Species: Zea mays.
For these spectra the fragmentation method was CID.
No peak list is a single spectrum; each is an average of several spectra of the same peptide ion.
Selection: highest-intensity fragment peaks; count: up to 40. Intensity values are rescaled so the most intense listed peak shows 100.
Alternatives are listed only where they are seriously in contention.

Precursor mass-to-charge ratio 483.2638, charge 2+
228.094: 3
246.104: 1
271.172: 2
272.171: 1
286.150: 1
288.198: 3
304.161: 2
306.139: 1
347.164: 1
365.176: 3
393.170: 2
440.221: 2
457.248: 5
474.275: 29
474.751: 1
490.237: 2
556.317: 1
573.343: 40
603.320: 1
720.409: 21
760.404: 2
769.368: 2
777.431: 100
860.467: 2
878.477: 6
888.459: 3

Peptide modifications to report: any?
No, there is none to report.

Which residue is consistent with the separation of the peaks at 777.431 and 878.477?
Between the peaks lies a gap of 101.046, matching threonine (T), for which the residue mass is 101.048.

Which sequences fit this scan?
STGFVWLR - 0.99

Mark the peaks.
* 228.094 = b3-H2O
* 246.104 = b3
* 271.172 = y2-NH3
* 286.150 = internal-VW
* 288.198 = y2
* 304.161 = internal-GFV
* 306.139 = internal-TGF
* 365.176 = a4
* 393.170 = b4
* 457.248 = y3-NH3
* 474.275 = y3
* 490.237 = internal-GFVW
* 556.317 = y4-NH3
* 573.343 = y4
* 720.409 = y5
* 760.404 = y6-NH3
* 777.431 = y6
* 860.467 = y7-H2O
* 878.477 = y7